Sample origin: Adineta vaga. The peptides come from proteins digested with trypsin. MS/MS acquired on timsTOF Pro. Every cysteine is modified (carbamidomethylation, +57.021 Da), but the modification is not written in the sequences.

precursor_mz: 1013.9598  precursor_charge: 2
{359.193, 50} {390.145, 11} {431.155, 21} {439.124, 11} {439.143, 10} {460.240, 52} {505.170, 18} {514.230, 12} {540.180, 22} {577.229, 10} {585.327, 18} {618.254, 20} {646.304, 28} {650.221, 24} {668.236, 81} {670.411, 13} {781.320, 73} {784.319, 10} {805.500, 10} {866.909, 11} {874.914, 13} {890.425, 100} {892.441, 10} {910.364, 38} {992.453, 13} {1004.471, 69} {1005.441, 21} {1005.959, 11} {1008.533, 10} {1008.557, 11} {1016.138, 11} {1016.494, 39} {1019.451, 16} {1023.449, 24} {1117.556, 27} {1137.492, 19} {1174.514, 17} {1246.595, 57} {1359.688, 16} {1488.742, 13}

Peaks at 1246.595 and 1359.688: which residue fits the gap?
It works out to 113.093, which fits leucine or isoleucine (L/I) (residue mass 113.084).

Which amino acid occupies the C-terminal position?
Lysine, symbol K.

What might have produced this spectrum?
YDCTQIEINPFGETPDK (99%)

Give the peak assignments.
{"y3": 359.193, "int CTQ": 390.145, "y4": 460.240, "int DCTQ": 505.170, "b4": 540.180, "y6": 646.304, "b5-H2O": 650.221, "b5": 668.236, "b6": 781.320, "y15^2+": 874.914, "y8": 890.425, "b7": 910.364, "y9": 1004.471, "prec-NH3^2+": 1005.441, "b8": 1023.449, "y10": 1117.556, "b9": 1137.492, "y11": 1246.595, "y12": 1359.688}

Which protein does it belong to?
Succinate--CoA ligase [ADP-forming] subunit beta, mitochondrial (XAT740_LOCUS45410, A0A815ZBF2, Adineta ricciae), residues 234 to 250 (shared; other genes: 11).

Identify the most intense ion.
Peak m/z 890.425 -> y8: the last 8 residues (PFGETPDK), charge 1+.

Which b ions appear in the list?
b4, b5, b6, b7, b8 and b9.